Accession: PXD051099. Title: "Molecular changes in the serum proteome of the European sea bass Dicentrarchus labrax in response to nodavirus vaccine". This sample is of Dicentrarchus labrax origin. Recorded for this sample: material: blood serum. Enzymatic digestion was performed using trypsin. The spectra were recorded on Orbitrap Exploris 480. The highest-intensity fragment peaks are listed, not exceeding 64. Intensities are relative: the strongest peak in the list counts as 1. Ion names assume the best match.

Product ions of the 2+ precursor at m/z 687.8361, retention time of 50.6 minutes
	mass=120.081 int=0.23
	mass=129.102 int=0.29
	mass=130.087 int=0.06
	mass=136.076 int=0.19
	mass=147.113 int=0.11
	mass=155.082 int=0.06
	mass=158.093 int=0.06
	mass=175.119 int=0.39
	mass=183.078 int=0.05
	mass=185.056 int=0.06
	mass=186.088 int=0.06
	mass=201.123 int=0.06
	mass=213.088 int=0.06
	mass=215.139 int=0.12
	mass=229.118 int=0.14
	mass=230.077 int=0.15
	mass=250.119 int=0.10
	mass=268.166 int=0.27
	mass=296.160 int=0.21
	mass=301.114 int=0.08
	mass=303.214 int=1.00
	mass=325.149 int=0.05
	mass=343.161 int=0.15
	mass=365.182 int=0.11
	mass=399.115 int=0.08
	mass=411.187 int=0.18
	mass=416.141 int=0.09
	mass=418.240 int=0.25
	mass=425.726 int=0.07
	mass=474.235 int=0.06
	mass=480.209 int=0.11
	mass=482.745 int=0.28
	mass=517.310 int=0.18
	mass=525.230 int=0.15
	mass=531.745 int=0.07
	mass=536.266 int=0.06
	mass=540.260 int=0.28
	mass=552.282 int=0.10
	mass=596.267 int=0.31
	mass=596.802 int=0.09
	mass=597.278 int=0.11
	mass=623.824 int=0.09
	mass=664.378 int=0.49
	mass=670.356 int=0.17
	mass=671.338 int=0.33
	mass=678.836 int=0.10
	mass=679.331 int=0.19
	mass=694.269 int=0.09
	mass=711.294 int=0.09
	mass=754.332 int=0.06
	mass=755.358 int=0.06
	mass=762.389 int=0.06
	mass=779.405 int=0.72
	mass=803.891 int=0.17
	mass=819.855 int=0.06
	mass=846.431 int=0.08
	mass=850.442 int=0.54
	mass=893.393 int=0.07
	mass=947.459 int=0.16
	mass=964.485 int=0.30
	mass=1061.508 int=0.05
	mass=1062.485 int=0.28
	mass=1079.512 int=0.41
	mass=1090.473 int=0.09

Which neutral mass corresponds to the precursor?
That works out to 1373.658 Da: (m/z − 1.00728) × 2.

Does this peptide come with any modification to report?
Yes; cyclisation to pyroglutamate on the N-terminus.

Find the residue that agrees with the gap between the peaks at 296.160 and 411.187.
The interval measures 115.027 and matches aspartate (D), residue mass 115.027.

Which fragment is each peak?
175.12 -> y1, 303.21 -> y2, 418.24 -> y3, 517.31 -> y4, 664.38 -> y5, 779.41 -> y6, 850.44 -> y7, 425.73 -> y7 2+, 964.49 -> y8, 482.75 -> y8 2+, 1079.51 -> y9, 540.26 -> y9 2+, 596.80 -> y10 2+, 183.08 -> b2, 296.16 -> b3, 411.19 -> b4, 525.23 -> b5, 596.27 -> b6, 711.29 -> b7, 158.09 -> y1-NH3, 947.46 -> y8-NH3, 474.24 -> y8-NH3 2+, 1061.51 -> y9-H2O, 1062.49 -> y9-NH3, 531.75 -> y9-NH3 2+, 694.27 -> b7-NH3, 155.08 -> a2, 268.17 -> a3, 678.84 -> p-H2O 2+, 186.09 -> internal-NA, 201.12 -> internal-ID-CO, 229.12 -> internal-ID, 230.08 -> internal-DN, 301.11 -> internal-DNA, 343.16 -> internal-IDN, 416.14 -> internal-DNAD, 120.08 -> F immonium

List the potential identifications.
[Gln->pyro-Glu]-QAIDNADFVDKR (0.99)

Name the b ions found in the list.
b2, b3, b4, b5, b6 and b7.

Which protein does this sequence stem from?
Sushi domain-containing protein (A0A8C4NNZ1), residues 397 to 408.